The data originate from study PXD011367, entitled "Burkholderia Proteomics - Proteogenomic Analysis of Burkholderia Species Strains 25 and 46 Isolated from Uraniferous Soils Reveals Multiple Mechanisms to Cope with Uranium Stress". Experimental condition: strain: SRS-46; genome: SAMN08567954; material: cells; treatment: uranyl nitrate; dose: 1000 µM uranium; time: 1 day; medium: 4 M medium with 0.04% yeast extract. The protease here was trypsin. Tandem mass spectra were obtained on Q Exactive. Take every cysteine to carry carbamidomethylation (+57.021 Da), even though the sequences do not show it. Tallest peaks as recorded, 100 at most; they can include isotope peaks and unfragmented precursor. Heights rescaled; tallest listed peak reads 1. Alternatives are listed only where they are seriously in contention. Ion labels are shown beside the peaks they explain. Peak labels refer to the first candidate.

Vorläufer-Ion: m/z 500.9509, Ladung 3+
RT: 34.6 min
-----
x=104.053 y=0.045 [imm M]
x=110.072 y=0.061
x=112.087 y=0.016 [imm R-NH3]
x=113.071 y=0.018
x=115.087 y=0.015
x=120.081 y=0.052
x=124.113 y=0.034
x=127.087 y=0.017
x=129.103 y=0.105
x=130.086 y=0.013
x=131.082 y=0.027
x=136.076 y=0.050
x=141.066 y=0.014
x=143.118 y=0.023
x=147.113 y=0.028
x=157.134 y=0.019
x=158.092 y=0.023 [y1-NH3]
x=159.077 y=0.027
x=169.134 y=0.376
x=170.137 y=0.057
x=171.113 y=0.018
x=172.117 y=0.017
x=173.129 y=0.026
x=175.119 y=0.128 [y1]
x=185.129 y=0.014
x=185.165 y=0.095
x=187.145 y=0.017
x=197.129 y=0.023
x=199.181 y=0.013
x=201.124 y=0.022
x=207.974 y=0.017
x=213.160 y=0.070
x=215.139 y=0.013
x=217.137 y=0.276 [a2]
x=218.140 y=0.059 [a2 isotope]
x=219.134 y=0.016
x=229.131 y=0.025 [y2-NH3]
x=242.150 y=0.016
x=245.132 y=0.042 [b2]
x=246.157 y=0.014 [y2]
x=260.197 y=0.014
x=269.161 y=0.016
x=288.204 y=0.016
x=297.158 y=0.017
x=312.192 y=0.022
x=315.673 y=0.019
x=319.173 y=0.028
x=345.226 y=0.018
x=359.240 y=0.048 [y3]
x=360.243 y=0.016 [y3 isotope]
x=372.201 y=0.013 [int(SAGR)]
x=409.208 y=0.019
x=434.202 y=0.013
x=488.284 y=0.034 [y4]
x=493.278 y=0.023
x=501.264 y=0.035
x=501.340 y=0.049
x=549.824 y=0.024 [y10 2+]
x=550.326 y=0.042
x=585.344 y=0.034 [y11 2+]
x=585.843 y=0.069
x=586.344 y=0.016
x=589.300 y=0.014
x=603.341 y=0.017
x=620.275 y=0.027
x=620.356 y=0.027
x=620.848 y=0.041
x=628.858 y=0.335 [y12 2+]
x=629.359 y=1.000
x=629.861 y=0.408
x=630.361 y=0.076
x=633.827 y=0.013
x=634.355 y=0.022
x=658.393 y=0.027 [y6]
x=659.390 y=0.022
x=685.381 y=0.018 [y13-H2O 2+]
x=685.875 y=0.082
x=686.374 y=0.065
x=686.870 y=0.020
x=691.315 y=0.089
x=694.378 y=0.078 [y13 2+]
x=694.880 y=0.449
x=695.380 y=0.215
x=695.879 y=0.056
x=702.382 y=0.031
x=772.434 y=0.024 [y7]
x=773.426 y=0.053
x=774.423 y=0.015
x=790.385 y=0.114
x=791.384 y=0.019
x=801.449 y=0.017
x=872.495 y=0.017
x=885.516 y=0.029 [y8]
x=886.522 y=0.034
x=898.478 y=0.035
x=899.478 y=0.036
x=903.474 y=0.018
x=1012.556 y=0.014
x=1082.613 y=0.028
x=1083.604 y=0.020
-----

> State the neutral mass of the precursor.
The value is 1499.831 Da, the product of (m/z − 1.00728) and 3.

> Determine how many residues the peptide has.
It contains 14 residues.

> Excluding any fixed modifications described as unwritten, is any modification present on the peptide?
Nope.

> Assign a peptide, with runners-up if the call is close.
IMSAGRLNGIEIAR [0.99]

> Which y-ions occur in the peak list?
y1, y2, y3, y4, y6, y7, y8, y10, y11, y12 and y13.

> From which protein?
Small ribosomal subunit protein uS3 (rpsC, A0A081V0Y0, Burkholderia cepacia), residues 151 to 164 (other genes whose proteins hold it: 1).

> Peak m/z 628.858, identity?
m/z 628.858 is y12 2+: the last 12 residues (SAGRLNGIEIAR), charge 2+.